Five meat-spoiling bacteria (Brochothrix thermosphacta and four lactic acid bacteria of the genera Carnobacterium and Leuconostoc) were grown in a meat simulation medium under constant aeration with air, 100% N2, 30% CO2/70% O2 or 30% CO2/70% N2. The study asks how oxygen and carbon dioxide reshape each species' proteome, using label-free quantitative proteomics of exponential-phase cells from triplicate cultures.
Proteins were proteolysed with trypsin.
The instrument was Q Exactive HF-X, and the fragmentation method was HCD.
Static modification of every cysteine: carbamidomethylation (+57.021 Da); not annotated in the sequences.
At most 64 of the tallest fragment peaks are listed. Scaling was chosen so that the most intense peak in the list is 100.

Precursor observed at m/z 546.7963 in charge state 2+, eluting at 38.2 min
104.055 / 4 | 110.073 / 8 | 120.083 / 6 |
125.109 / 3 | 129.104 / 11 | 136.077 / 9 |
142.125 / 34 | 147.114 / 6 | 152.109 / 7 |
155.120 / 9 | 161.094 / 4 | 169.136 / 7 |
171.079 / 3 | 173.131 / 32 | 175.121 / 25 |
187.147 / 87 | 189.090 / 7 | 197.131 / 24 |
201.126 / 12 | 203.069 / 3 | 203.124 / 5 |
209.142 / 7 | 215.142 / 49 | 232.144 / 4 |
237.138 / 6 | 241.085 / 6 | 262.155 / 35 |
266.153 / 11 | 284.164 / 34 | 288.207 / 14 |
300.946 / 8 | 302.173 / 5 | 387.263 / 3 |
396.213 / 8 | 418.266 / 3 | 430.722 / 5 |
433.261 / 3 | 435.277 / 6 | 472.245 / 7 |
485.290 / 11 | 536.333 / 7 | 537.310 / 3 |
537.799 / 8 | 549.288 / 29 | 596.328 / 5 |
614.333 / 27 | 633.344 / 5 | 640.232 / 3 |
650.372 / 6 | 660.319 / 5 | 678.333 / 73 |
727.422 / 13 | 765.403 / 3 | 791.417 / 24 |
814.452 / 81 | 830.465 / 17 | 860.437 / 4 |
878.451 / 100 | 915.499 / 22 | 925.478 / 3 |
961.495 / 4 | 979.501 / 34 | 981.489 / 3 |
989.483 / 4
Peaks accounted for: 175.121 y1 +R, 288.207 y2 +I, 549.288 y4 +NM[Oxidation], 678.333 y5 +E, 791.417 y6 +I, 396.213 y6++, 878.451 y7 +S, 979.501 y8 +T, 215.142 b2 +IT, 302.173 b3 +S, 485.290 y4-CH4SO, 614.333 y5-CH4SO, 660.319 y5-H2O, 727.422 y6-CH4SO, 814.452 y7-CH4SO, 860.437 y7-H2O, 430.722 y7-H2O++, 915.499 y8-CH4SO, 961.495 y8-H2O, 197.131 b2-H2O, 284.164 b3-H2O, 187.147 a2, 161.094 internal TS-CO, 171.079 internal TS-H2O, 173.131 internal SI-CO, 189.090 internal TS, 201.126 internal SI, 104.055 Imm-M
Hits: {"ITSIENM[Oxidation]IR": "near certain, 99%"}
Chemical formula: C45H81N13O16S
Share of listed intensity explained: 73%
Bond coverage: 7 of 8
Source protein: Transcription elongation factor GreA (greA, A0AAW9KAW1)
Residues: 64-72